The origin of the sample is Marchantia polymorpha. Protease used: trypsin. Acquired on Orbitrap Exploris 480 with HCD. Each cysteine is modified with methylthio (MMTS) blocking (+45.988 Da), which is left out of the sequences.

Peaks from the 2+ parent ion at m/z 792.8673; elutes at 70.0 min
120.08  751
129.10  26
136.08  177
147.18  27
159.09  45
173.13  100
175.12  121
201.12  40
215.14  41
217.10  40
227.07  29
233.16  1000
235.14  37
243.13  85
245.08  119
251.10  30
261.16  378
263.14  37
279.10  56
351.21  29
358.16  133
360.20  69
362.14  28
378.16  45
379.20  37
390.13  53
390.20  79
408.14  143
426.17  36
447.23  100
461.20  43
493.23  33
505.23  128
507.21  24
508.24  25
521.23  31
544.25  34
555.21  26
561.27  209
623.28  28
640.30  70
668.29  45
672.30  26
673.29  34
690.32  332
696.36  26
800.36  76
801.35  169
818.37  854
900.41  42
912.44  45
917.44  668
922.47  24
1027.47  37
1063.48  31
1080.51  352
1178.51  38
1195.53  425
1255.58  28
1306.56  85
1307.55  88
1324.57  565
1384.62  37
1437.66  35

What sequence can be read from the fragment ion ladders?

Neutral mass 1583.720 Da (precursor m/z 792.8673, 2+).

y ladder, starting at 19.018 for water plus a proton, read from the C-terminus:
y1 175.12: +156.10 = R
y3 360.20: +185.08 = maybe A + N, or G + Q; order not shown
y4 447.23: +87.03 = S
y5 561.27: +114.04 = N
y6 690.32: +129.05 = E
y7 818.37: +128.05 = Q
y8 917.44: +99.07 = V
y9 1080.51: +163.07 = Y
y10 1195.53: +115.02 = D
y11 1324.57: +129.04 = E
y12 1437.66: +113.09 = L/I
From: last y ion; to: whole peptide (MH+); difference: 147.07 = F

Starting from a proton (1.007), the b series reads from the N-terminus:
b2 261.16: +260.15 = maybe F + L/I; order not shown
b3 390.20: +129.04 = E
b4 505.23: +115.03 = D
b5 668.29: +163.06 = Y

Partial sequence: FLEDYVQENS[185.08]R. Any L could be I.

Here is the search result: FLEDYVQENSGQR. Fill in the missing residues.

The gap of 185.08 is GQ, calculated 185.080.
The peptide's calculated mass is 1583.722 Da.

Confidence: almost certain
Fragment assignments: 120.08 is immonium F, 136.08 is immonium Y, 175.12 is y1, 215.14 is int(LE-CO), 227.07 is int(ED-H2O), 233.16 is a2, 235.14 is int(YV-CO), 243.13 is int(LE), 245.08 is int(ED), 251.10 is int(DY-CO), 261.16 is b2, 263.14 is int(YV), 279.10 is int(DY), 358.16 is int(LED), 360.20 is y3, 378.16 is int(DYV), 390.13 is int(EDY-H2O), 390.20 is b3, 408.14 is int(EDY), 447.23 is y4, 505.23 is b4, 507.21 is int(EDYV), 521.23 is int(LEDY), 544.25 is y5-NH3, 561.27 is y5, 640.30 is a5, 668.29 is b5, 672.30 is y6-H2O, 673.29 is y6-NH3, 690.32 is y6, 800.36 is y7-H2O, 801.35 is y7-NH3, 818.37 is y7, 900.41 is y8-NH3, 917.44 is y8, 1063.48 is y9-NH3, 1080.51 is y9, 1178.51 is y10-NH3, 1195.53 is y10, 1306.56 is y11-H2O, 1307.55 is y11-NH3, 1324.57 is y11, 1437.66 is y12